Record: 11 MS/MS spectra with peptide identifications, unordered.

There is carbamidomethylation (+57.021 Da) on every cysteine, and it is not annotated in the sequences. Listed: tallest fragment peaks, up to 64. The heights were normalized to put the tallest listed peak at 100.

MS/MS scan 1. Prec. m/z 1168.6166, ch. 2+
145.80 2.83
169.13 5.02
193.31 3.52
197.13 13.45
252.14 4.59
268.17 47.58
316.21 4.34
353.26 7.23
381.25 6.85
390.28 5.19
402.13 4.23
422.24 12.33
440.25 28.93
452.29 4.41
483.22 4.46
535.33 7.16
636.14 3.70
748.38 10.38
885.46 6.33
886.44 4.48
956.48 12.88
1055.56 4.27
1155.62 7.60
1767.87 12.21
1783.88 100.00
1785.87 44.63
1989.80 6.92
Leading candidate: ATPVALPENAAFVVAHSISEANK
Match confidence: probable, 90%
Error: +0.6 ppm
Assignments:
- PV-CO internal, 169.13
- PV internal, 197.13
- b3-H2O, 252.14
- PVA internal, 268.17
- PVAL internal, 381.25
- b5-H2O, 422.24
- b5, 440.25
- PENAA internal, 483.22
- b6-H2O, 535.33
- y7, 748.38
- y8, 885.46
- y9, 956.48
- y10, 1055.56
- y17, 1783.88

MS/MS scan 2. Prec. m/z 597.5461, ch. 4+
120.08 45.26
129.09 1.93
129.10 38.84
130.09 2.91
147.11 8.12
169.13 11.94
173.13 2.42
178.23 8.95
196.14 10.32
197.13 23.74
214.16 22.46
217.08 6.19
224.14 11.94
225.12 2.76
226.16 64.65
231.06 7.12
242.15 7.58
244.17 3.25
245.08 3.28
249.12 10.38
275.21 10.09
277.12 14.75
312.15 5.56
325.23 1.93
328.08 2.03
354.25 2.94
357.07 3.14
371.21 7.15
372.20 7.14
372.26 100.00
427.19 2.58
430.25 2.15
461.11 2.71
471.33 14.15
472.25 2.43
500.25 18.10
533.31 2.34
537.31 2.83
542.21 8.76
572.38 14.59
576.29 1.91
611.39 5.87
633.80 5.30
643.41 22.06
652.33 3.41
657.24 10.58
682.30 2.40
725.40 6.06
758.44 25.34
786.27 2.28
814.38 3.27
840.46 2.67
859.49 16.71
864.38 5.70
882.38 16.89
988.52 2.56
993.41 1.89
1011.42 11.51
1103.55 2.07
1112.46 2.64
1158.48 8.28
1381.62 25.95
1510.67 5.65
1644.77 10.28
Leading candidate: QLFEPKPVDDDDETDATVPKK
Match confidence: confident, 99%
Error: +0.5 ppm
Assignments:
- F immonium, 120.08
- y1-H2O, 129.10
- y1-NH3, 130.09
- y1, 147.11
- PV-CO internal, 169.13
- PV internal, 197.13
- a2, 214.16
- TD internal, 217.08
- b2-H2O, 224.14
- b2-NH3, 225.12
- PK internal, 226.16
- DD internal, 231.06
- b2, 242.15
- DE internal, 245.08
- FE-CO internal, 249.12
- y2, 275.21
- FE internal, 277.12
- PVD internal, 312.15
- KPV internal, 325.23
- y3-H2O, 354.25
- b3-H2O, 371.21
- b3-NH3, 372.20
- y3, 372.26
- y8++, 430.25
- DDDD internal, 461.11
- y4, 471.33
- b4-H2O, 500.25
- PKPVD internal, 537.31
- PVDDD internal, 542.21
- y5, 572.38
- b10-H2O++, 576.29
- b11-H2O++, 633.80
- y6, 643.41
- PKPVDD internal, 652.33
- PVDDDD internal, 657.24
- b6-H2O, 725.40
- y7, 758.44
- y15-NH3++, 814.38
- b7, 840.46
- y8, 859.49
- b15-NH3++, 864.38
- y9, 988.52
- y10, 1103.55
- b12-H2O, 1381.62
- b13-H2O, 1510.67
- y15, 1644.77

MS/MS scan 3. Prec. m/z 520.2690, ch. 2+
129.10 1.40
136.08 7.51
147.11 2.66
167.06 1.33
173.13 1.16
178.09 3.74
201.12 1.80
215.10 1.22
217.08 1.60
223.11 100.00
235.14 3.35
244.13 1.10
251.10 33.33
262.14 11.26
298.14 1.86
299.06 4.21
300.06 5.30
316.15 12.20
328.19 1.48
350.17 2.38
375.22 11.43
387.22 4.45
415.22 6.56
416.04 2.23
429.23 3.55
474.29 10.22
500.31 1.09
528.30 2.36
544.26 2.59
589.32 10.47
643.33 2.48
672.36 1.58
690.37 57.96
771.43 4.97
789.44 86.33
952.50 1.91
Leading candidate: SYVTDVLDK
Match confidence: confident, 99%
Error: +0.1 ppm
Assignments:
- y1-H2O, 129.10
- Y immonium, 136.08
- y1, 147.11
- VT-CO internal, 173.13
- VT internal, 201.12
- DV internal, 215.10
- TD internal, 217.08
- a2, 223.11
- y2-H2O, 244.13
- b2, 251.10
- y2, 262.14
- VTD-H2O internal, 298.14
- VTD internal, 316.15
- DVL internal, 328.19
- b3, 350.17
- y3, 375.22
- VTDV internal, 415.22
- TDVL internal, 429.23
- y4, 474.29
- y5, 589.32
- y6-H2O, 672.36
- y6, 690.37
- y7-H2O, 771.43
- y7, 789.44
- y8, 952.50

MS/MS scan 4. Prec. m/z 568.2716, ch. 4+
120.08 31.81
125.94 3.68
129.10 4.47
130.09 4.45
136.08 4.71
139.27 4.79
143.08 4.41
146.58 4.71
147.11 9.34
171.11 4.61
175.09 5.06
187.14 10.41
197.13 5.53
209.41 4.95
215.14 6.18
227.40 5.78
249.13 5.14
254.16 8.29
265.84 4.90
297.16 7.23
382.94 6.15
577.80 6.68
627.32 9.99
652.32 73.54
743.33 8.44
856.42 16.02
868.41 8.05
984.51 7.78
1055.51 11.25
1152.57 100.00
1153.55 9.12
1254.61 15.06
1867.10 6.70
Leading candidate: RPPWDFSMTPAQLDSQEHK
Match confidence: probable, 90%
Error: -0.6 ppm
Assignments:
- F immonium, 120.08
- y1-H2O, 129.10
- y1-NH3, 130.09
- y1, 147.11
- b2, 254.16
- PAQ internal, 297.16
- y11++, 627.32
- b5, 652.32
- y6, 743.33
- y7, 856.42
- b7-H2O, 868.41
- y9, 1055.51
- y10, 1152.57

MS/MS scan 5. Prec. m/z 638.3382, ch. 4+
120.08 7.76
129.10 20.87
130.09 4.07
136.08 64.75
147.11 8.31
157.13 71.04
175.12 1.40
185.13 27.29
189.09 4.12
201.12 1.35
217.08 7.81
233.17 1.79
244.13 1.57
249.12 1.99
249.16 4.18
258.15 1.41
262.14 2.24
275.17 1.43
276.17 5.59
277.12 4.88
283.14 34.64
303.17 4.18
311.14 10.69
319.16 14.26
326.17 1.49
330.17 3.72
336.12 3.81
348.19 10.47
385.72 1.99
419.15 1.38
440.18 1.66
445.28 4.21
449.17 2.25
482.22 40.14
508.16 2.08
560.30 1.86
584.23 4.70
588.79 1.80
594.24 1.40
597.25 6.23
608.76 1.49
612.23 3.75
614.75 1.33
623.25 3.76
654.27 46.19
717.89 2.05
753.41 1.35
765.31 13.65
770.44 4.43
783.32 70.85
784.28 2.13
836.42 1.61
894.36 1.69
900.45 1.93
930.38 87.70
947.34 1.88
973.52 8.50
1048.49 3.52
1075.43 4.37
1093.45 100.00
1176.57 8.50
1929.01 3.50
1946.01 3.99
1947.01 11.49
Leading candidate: TDIFKPDDLAHRQDKPLDVAQK
Match confidence: probable, 90%
Error: -0.0 ppm
Assignments:
- F immonium, 120.08
- y1-H2O, 129.10
- y1-NH3, 130.09
- y1, 147.11
- a2, 189.09
- b2, 217.08
- y2-NH3, 258.15
- y2, 275.17
- b5++, 303.17
- b3, 330.17
- y7++, 385.72
- y4, 445.28
- y5, 560.30
- y12++, 717.89
- y13++, 753.41
- y7, 770.44
- y17++, 973.52
- y17-NH3, 1929.01
- y17, 1946.01

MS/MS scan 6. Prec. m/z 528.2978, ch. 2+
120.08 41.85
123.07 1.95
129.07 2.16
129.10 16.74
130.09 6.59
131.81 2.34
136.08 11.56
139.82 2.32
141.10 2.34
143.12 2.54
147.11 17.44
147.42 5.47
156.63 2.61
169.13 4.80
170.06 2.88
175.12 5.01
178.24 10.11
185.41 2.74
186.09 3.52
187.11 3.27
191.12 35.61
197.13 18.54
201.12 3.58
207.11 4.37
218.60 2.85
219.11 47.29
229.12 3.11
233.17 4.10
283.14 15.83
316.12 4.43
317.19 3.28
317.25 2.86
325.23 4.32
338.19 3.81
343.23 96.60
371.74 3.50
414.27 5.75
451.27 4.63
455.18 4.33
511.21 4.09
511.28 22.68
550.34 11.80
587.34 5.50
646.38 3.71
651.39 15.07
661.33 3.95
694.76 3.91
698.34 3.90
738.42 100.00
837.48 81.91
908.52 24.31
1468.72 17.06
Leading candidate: FAVSTVLYR
Match confidence: confident, 99%
Error: -0.1 ppm
Assignments:
- F immonium, 120.08
- Y immonium, 136.08
- y1, 175.12
- VS internal, 187.11
- a2, 191.12
- TV internal, 201.12
- b2, 219.11
- y5-H2O++, 317.19
- y2, 338.19
- y3, 451.27
- y4, 550.34
- y5, 651.39
- y6, 738.42
- y7, 837.48
- y8, 908.52

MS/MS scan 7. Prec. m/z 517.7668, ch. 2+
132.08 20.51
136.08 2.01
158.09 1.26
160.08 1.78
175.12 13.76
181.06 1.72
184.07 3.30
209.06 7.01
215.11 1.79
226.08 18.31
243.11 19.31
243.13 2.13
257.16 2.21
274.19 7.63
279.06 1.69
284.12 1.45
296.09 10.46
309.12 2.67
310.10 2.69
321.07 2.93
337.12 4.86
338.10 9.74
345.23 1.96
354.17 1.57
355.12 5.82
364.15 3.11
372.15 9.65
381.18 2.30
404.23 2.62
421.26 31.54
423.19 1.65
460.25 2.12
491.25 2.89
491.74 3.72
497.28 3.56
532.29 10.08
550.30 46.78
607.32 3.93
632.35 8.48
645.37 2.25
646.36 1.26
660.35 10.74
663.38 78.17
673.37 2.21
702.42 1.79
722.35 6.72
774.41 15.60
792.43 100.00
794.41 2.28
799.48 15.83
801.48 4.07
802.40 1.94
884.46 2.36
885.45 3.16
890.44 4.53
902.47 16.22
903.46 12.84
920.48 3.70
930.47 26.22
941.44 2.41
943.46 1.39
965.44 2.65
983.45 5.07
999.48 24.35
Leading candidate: NQELEFVR
Match confidence: confident, 99%
Error: -0.2 ppm
Assignments:
- y1-NH3, 158.09
- y1, 175.12
- a2, 215.11
- b2-NH3, 226.08
- b2, 243.11
- EL internal, 243.13
- y2-NH3, 257.16
- y2, 274.19
- b3-NH3, 355.12
- b3, 372.15
- y3-NH3, 404.23
- y3, 421.26
- y4-H2O, 532.29
- y4, 550.30
- y5-H2O, 645.37
- y5, 663.38
- y6-H2O, 774.41
- y6, 792.43
- y7-H2O, 902.47
- y7-NH3, 903.46
- y7, 920.48

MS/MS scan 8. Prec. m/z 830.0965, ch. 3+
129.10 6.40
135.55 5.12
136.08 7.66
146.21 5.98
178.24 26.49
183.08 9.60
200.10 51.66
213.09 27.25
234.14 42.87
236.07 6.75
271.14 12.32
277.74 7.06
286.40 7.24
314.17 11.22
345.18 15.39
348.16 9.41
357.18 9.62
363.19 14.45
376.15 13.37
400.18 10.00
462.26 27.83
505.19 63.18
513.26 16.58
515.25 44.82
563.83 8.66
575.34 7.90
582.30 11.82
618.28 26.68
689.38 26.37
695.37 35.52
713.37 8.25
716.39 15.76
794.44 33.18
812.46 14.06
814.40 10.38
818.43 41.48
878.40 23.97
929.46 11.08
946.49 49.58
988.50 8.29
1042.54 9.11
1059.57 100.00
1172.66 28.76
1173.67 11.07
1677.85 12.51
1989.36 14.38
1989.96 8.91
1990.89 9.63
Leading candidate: AQAEIVTVPDYEILQENLVESK
Match confidence: confident, 99%
Error: -2.7 ppm
Assignments:
- y1-H2O, 129.10
- Y immonium, 136.08
- b2-NH3, 183.08
- b2, 200.10
- PD internal, 213.09
- y2, 234.14
- b3, 271.14
- AEI internal, 314.17
- y3-H2O, 345.18
- ENL internal, 357.18
- y3, 363.19
- PDY internal, 376.15
- b4, 400.18
- y4, 462.26
- b5, 513.26
- y5, 575.34
- PDYEI internal, 618.28
- y6, 689.38
- b7-H2O, 695.37
- b8-H2O, 794.44
- b8, 812.46
- y7, 818.43
- y8-NH3, 929.46
- y8, 946.49
- y17++, 988.50
- y9-NH3, 1042.54
- y9, 1059.57
- y10, 1172.66

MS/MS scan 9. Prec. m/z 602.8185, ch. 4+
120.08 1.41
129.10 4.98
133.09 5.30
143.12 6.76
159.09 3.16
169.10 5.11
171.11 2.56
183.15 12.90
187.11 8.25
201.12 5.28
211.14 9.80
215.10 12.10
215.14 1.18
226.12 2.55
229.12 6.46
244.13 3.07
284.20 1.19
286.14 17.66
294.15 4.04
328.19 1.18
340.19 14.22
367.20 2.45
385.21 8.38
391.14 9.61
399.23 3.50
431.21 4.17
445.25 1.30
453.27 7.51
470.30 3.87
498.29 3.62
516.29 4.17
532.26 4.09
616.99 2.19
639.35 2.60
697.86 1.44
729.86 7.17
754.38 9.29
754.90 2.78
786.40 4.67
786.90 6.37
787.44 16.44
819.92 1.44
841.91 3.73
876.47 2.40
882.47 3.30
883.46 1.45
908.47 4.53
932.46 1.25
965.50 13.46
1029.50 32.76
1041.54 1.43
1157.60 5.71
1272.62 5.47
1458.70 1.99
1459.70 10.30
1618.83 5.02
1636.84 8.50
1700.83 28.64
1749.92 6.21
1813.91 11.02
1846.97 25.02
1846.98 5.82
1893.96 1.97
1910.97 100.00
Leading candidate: VDLGIPLELWDKPSAEITHM(ox)K
Match confidence: confident, 99%
Error: -0.3 ppm
Assignments:
- y1-H2O, 129.10
- LG-CO internal, 143.12
- W immonium, 159.09
- LG internal, 171.11
- IP-CO internal, 183.15
- a2, 187.11
- DL-CO internal, 201.12
- IP internal, 211.14
- b2, 215.10
- IT internal, 215.14
- DL internal, 229.12
- DK internal, 244.13
- LGI internal, 284.20
- DLG internal, 286.14
- y2, 294.15
- b3, 328.19
- PLE internal, 340.19
- b4-H2O, 367.20
- b4, 385.21
- DLGI internal, 399.23
- y3, 431.21
- IPLE internal, 453.27
- a5, 470.30
- b5, 498.29
- y4, 532.26
- y12-CH4SO++, 697.86
- y12++, 729.86
- PLELWD internal, 754.38
- y13++, 786.40
- y14-H2O++, 841.91
- b16++, 882.47
- y8, 932.46
- y9-CH4SO, 965.50
- y9, 1029.50
- y10, 1157.60
- y11, 1272.62
- y12, 1458.70
- y14-CH4SO, 1636.84
- y14, 1700.83
- y15-CH4SO, 1749.92
- y15, 1813.91
- y16-CH4SO, 1846.97
- y16-NH3, 1893.96
- y16, 1910.97

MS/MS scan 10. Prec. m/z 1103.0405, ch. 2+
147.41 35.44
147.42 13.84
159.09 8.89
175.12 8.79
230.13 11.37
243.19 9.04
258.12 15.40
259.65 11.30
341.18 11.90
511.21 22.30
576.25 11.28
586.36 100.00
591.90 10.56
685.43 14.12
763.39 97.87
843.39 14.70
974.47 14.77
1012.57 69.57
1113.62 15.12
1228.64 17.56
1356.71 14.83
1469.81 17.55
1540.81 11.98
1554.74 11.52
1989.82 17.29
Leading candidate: WAEDYALQDTPTEVPTAAVK
Match confidence: probable, 90%
Error: +1.2 ppm
Assignments:
- W immonium, 159.09
- a2, 230.13
- b2, 258.12
- y6, 586.36
- y7, 685.43
- y18++, 974.47
- y10, 1012.57
- y11, 1113.62
- y12, 1228.64
- y13, 1356.71
- y14, 1469.81
- y15, 1540.81

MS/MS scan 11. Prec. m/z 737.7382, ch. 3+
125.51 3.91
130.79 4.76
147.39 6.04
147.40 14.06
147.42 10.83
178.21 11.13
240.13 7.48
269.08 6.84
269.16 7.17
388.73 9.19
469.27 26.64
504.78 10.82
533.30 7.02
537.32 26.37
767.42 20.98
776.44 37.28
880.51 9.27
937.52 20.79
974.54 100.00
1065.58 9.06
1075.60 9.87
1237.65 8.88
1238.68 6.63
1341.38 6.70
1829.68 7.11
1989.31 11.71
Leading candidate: RGTLPGGAGLGAGATPTPAAPPAPR
Match confidence: probable, 90%
Error: +0.3 ppm
Assignments:
- PAA internal, 240.13
- y5++, 269.16
- y8++, 388.73
- b11++, 469.27
- b12++, 504.78
- b13++, 533.30
- y5, 537.32
- b9, 767.42
- y8, 776.44
- b10, 880.51
- b11, 937.52
- y10, 974.54
- b13, 1065.58
- y11, 1075.60

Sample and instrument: The study covers Spodoptera frugiperda and Trichoplusia ni. Cleavage enzyme: trypsin. The software merged each recognised isotope cluster into one peak at charge 1.